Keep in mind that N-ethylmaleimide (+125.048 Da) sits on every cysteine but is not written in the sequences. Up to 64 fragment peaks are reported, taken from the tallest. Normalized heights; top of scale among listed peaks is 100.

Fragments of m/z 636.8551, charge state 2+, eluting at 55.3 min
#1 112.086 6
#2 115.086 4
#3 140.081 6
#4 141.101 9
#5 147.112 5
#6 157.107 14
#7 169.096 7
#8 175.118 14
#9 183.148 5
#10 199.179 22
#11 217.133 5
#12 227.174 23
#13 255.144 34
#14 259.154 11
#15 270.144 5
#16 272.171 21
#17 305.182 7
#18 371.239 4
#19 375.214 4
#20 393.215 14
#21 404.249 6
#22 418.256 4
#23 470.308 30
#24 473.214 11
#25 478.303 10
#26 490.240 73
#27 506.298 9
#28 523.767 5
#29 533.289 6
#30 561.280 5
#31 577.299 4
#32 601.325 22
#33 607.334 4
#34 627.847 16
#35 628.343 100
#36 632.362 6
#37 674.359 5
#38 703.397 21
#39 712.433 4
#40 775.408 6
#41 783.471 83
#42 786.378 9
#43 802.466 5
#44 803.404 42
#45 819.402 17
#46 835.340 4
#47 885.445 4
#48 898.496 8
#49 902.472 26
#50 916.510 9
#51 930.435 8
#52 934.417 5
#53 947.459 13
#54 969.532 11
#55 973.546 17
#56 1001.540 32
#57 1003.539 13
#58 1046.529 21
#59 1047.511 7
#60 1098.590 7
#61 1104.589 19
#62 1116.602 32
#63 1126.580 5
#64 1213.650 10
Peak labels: 175.118 -> y1 +R; 272.171 -> y2 +P; 371.239 -> y3 +V; 470.308 -> y4 +V; 712.433 -> y6 +LE; 783.471 -> y7 +A; 898.496 -> y8 +D; 969.532 -> y9 +A; 1116.602 -> y10 +F; 375.214 -> b3 +RFA; 490.240 -> b4 +D; 561.280 -> b5 +A; 674.359 -> b6 +L; 803.404 -> b7 +E; 902.472 -> b8 +V; 1001.540 -> b9 +V; 1098.590 -> b10 +P; 157.107 -> y1-H2O; 255.144 -> y2-NH3; 473.214 -> b4-NH3; 786.378 -> b7-NH3; 885.445 -> b8-NH3; 775.408 -> a7; 973.546 -> a9; 627.847 -> precursor-H2O^2+; 628.343 -> precursor-NH3^2+; 112.086 -> immonium R-NH3
Likeliest peptide: RFADALEVVPR, high, 99%
Molecular formula: C57H93N17O16
Precursor error: -2.3 ppm
Explained intensity: 64%
Bonds covered: 10 of 10
Measured neutral mass: 1271.696 Da
Order not shown by the fragments: none
Probable co-eluting peptide: APTSNVAVEVGTK/2 at m/z 636.84, with 147.112 -> y1; 169.096 -> b2; 270.144 -> b3; 305.182 -> y3; 404.249 -> y4; 533.289 -> y5; 632.362 -> y6; 703.397 -> y7; 802.466 -> y8; 916.510 -> y9; 1003.539 -> y10; 1104.589 -> y11

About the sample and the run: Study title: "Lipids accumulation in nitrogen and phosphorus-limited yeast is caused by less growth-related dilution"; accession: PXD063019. Species listed for the study: Yarrowia lipolytica and Rhodotorula toruloides. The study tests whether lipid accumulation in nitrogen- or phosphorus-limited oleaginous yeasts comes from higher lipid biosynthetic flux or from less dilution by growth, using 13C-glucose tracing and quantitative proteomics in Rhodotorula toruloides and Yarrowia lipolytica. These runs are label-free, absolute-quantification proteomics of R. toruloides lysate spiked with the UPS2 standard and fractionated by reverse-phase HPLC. Recorded for this sample: strain: IFO0880; material: cells; method: label-free data-dependent acquisition, Orbitrap Fusion Lumos. Cleavage enzyme: trypsin. Fragmentation = HCD.